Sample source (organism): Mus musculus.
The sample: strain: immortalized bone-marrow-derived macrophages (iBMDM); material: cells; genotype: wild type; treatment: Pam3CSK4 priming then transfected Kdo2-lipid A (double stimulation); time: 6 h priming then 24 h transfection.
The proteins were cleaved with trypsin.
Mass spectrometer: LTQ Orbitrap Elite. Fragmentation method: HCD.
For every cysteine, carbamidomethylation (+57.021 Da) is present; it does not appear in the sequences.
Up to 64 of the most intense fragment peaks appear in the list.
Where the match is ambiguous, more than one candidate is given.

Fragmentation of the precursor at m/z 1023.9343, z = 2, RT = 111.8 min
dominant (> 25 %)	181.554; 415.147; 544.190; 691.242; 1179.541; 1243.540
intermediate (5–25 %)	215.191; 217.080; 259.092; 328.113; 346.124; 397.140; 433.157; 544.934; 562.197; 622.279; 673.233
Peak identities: 1243.540: y10, 622.279: y10(2+), 346.124: b3, 433.157: b4, 562.197: b5, 691.242: b6, 1179.541: y10-CH4SO, 328.113: b3-H2O, 415.147: b4-H2O, 544.190: b5-H2O, 673.233: b6-H2O, 217.080: a2, 259.092: int. EE
Putative IDs:
1. (ac)-SDTSEEIPNFEEM(ox)FASR	0.90
Mods: acetylation on the N-terminus and oxidation on M13 | Chemical formula: C86H127N21O35S | Monoisotopic mass: 2045.8524 Da | Intensity explained: 83% | Protein's organism: Mus musculus | Residues whose order the peaks leave open: S1-T3, P8-R17